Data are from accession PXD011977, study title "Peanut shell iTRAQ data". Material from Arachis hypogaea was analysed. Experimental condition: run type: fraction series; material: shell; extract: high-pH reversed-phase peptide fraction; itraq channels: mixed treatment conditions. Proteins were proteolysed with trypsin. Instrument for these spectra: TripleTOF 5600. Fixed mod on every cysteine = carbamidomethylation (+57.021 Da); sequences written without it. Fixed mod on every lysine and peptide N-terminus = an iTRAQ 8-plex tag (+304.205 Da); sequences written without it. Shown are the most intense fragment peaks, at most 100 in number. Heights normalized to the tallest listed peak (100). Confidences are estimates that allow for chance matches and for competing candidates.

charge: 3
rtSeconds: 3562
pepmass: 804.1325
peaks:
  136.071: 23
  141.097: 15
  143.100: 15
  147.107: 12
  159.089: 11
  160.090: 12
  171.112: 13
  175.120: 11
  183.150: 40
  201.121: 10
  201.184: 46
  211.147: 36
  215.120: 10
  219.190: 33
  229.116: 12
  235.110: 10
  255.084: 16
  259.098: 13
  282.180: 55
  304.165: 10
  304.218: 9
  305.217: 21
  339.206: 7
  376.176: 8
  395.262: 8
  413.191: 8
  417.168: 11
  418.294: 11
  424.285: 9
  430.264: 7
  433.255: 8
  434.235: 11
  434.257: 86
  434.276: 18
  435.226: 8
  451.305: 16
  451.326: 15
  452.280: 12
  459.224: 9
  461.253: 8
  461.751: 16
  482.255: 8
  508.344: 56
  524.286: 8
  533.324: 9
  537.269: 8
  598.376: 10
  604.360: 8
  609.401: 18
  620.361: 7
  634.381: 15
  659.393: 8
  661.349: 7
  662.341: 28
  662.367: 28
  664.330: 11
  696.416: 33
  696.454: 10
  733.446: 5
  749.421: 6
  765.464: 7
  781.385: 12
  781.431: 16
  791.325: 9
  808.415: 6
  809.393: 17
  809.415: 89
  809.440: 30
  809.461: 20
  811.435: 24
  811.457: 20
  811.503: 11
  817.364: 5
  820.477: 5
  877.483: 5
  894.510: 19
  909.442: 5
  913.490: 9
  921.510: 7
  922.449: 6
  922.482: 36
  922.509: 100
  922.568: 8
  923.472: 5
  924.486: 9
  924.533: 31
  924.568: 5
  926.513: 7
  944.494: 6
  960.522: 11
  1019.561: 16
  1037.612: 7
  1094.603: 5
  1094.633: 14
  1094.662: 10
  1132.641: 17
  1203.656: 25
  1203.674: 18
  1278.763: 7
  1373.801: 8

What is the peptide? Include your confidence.
EPMFIPIALGLLDSTGK 99%

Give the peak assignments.
282.180 int. PIA, 434.257 b1, 451.326 y1, 508.344 y2, 604.360 y9++, 662.341 b3, 696.416 y4, 809.415 b4, 811.457 y5, 894.510 a5, 922.509 b5, 924.533 y6, 1019.561 b6, 1037.612 y7, 1094.633 y8, 1132.641 b7, 1203.674 b8, 1278.763 y10, 1373.801 b10

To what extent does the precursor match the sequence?
The error is -1.9 ppm, given a calculated m/z of 804.1340.

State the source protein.
Puromycin-sensitive aminopeptidase (Ahy_B03g064170, A0A444ZZ57), residues 679 to 695; the same sequence is also encoded elsewhere (other genes: 1).

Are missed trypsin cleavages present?
None were missed.

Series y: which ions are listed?
y1, y2, y4, y5, y6, y7, y8, y9 and y10.